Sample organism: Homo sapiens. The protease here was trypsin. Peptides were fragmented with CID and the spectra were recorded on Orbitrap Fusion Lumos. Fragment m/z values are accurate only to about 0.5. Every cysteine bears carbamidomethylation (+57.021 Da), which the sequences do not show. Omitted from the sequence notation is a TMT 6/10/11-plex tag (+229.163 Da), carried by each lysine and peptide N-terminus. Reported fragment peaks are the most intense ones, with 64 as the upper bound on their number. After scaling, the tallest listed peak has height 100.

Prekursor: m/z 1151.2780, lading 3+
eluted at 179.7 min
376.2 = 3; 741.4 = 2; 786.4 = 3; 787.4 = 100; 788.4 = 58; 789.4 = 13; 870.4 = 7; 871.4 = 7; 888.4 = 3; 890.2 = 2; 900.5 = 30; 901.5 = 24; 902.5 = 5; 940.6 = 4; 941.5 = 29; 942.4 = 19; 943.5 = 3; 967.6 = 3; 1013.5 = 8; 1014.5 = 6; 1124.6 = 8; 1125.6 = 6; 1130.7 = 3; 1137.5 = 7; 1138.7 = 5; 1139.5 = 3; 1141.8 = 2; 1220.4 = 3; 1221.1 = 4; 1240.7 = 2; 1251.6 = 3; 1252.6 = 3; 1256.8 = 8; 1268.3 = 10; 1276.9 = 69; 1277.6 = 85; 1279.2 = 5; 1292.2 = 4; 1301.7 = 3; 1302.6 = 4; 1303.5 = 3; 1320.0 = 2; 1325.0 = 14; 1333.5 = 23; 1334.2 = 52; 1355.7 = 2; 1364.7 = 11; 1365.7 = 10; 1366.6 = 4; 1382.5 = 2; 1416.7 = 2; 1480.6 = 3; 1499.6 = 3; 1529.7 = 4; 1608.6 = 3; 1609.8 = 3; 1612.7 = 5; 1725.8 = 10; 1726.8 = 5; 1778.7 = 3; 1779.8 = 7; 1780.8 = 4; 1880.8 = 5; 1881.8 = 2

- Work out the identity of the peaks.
  376.2 y1 | 741.4 b5 | 787.4 y5 | 788.4 y5 isotope | 870.4 b6 | 900.5 y6 | 940.6 b16²⁺ | 941.5 b7 | 942.4 b7 isotope | 1013.5 y7 | 1014.5 y7 isotope | 1124.6 y8-NH3 | 1125.6 y8-NH3 isotope | 1137.5 b9 | 1251.6 b10 | 1252.6 b10 isotope | 1276.9 b22²⁺ | 1333.5 b23²⁺ | 1355.7 y10 | 1364.7 b11 | 1365.7 b11 isotope | 1529.7 b27-H2O²⁺ | 1608.6 b13 | 1609.8 b13 isotope | 1778.7 b15

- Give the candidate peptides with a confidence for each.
  SPQAQEAPVNIDEGLTGCTIQLLPAQDK
Estimated probability: 99%

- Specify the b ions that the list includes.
  b5, b6, b7, b9, b10, b11, b13, b15, b16, b22 and b23.

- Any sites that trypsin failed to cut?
  It has none.

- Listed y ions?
  y1, y5, y6, y7 and y10.